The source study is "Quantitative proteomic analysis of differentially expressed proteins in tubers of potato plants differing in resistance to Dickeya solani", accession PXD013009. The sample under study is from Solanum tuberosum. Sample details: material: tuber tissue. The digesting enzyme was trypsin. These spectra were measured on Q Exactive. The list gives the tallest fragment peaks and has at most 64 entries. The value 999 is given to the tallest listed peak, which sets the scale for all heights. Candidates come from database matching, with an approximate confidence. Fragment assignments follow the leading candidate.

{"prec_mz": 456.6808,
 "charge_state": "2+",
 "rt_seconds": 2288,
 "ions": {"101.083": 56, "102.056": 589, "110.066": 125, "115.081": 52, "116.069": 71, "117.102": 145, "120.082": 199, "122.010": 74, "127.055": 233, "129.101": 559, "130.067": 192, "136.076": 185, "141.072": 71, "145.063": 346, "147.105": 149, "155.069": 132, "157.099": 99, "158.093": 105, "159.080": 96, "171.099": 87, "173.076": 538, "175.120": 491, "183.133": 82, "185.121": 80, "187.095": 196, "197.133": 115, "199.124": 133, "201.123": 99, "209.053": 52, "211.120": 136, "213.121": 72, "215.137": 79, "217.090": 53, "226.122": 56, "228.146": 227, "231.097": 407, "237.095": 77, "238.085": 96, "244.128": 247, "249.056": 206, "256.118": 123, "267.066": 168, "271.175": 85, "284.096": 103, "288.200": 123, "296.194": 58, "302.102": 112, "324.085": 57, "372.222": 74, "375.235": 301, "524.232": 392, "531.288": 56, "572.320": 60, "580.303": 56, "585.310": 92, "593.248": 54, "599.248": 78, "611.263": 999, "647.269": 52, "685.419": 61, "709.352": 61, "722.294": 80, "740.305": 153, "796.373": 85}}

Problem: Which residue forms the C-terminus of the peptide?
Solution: Arginine [R].

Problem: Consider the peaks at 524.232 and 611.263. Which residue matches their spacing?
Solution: A gap of 87.031 fits serine (S), residue mass 87.032.

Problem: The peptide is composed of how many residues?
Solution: Residues: 8.

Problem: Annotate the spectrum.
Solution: 611.263 (y5+), 102.056 (E immonium), 175.120 (y1+), 524.232 (y4+), 145.063 (a2+), 375.235 (y3+), 740.305 (y6+), 288.200 (y2+), 302.102 (b3+), 158.093 (y1-NH3+), 271.175 (y2-NH3+), 722.294 (y6-H2O+), 593.248 (y5-H2O+)

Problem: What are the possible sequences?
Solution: DGESC[Methylthio]SIR
Conf.: 99%
Other candidates: none

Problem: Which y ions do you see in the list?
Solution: y1, y2, y3, y4, y5 and y6.

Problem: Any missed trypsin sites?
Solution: No missed sites.

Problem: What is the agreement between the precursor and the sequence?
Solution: The theoretical value, m/z 456.6811, yields a relative error of -0.7 ppm.

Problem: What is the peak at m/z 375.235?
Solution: That peak, m/z 375.235, is y3+: the last 3 residues (SIR), charge 1+.